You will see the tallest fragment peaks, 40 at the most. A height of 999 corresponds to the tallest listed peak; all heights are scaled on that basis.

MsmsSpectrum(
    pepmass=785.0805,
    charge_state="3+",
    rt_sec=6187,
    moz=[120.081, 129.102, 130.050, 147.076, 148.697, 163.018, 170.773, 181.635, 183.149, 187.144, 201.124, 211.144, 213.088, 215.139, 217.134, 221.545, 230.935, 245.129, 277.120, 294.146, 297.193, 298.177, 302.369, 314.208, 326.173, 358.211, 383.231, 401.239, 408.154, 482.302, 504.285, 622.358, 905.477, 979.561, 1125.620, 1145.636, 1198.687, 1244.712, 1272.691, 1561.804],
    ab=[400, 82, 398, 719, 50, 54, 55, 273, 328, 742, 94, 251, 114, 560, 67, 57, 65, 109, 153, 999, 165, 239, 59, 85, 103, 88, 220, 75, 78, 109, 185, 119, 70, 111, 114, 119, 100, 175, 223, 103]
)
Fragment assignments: y1 +Q at 147.076 | y2 +F at 294.146 | y4 +PI at 504.285 | y10 at 1125.620 | b2 +TI at 215.139 | b3 +V at 314.208 | b4 +S at 401.239 | y1-NH3 at 130.050 | y2-NH3 at 277.120 | b4-H2O at 383.231 | b5-H2O at 482.302 | a2 at 187.144 | internal LP-CO at 183.149 | internal LP at 211.144 | internal PD at 213.088 | internal PAK at 297.193 | internal PDL at 326.173 | internal PIF at 358.211 | internal PAKPDL at 622.358 | F immonium at 120.081
Sequences that fit: {"TIVSVGETSAGPEPAKPDLPIFQ": 0.90}
Elemental formula: C106H169N25O35 | Precursor mass error: -0.7 ppm | Bond coverage: 7 of 22 | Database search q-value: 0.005 | From protein: Probable pyridoxal 5'-phosphate synthase subunit PDX2 (PDX2, Q8LAD0) | Residues: 233-255 | Order not fixed by the main ion series: T1-I2, V5-E13, P14-L19, P20-I21

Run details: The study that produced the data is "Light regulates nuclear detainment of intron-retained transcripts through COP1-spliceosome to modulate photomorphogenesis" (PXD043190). This one is from Arabidopsis thaliana. Enzyme used for proteolysis: trypsin. Data were collected with HCD fragmentation on Orbitrap Fusion.